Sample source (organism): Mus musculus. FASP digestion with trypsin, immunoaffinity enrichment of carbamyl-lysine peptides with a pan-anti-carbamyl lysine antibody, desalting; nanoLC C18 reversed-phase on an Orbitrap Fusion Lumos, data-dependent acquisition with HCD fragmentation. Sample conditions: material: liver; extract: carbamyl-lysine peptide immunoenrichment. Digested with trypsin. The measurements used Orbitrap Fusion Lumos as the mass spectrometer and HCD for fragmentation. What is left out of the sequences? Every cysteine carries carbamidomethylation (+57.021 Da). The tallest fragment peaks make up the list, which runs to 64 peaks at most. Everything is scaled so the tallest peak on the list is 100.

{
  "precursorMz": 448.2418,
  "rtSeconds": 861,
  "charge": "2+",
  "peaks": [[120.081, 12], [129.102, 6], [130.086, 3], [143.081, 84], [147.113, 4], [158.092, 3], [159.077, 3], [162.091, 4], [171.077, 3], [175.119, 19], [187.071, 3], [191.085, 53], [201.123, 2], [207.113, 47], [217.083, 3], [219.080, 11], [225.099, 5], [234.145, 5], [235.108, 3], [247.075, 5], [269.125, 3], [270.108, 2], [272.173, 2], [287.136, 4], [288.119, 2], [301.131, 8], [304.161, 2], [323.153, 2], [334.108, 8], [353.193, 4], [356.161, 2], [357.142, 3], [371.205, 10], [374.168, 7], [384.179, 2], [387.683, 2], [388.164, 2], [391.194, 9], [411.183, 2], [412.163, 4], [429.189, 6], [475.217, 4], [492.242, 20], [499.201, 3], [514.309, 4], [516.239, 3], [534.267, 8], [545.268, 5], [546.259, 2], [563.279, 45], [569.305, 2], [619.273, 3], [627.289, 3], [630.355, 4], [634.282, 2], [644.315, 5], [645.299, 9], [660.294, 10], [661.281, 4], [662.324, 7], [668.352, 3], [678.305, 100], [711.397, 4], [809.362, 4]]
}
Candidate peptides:
* GQSTHLPR [85%]
Modifications: none | Elemental formula: C37H62N14O12 | Calculated monoisotopic mass: 894.4672 Da | Intensity explained: 6% | Bonds covered: 3 of 7 | Protein match: Inverted formin-2 (Inf2, Q0GNC1) | Protein's organism: Mus musculus | Measured neutral mass: 894.469 Da
Peak labels: 175.12 y1 | 374.17 b4 | 158.09 a2 | 357.14 b4-NH3 | 356.16 b4-H2O | 272.17 y2